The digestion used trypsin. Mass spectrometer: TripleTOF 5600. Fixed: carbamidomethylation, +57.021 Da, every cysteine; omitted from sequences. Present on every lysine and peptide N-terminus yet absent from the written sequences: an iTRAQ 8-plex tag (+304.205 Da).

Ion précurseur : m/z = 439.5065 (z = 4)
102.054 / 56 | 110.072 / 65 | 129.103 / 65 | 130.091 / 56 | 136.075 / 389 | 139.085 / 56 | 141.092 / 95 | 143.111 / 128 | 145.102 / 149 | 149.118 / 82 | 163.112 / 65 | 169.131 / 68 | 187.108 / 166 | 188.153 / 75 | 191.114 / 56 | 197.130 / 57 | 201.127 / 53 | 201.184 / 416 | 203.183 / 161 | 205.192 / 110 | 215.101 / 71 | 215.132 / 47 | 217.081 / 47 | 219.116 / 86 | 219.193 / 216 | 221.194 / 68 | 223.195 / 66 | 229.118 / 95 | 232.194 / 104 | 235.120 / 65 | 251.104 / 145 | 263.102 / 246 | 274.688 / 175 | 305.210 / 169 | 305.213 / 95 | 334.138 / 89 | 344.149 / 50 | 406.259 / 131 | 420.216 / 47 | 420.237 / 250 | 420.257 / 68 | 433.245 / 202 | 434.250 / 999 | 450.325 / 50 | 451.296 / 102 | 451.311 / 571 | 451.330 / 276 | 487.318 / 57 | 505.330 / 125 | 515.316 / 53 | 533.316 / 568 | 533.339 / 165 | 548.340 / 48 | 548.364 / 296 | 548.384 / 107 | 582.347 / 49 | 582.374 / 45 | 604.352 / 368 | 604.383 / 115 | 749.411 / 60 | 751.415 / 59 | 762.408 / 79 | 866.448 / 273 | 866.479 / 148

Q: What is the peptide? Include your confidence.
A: EVAFDVEIPK
P(correct): 99%

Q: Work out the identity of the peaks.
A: 451.311 = y1; 548.364 = y2; 274.688 = y2^2; 434.250 = b1; 533.316 = b2; 604.352 = b3; 751.415 = b4; 866.448 = b5; 406.259 = a1; 505.330 = a2; 334.138 = internal AFD; 102.054 = Imm-E; 305.210 = tag ion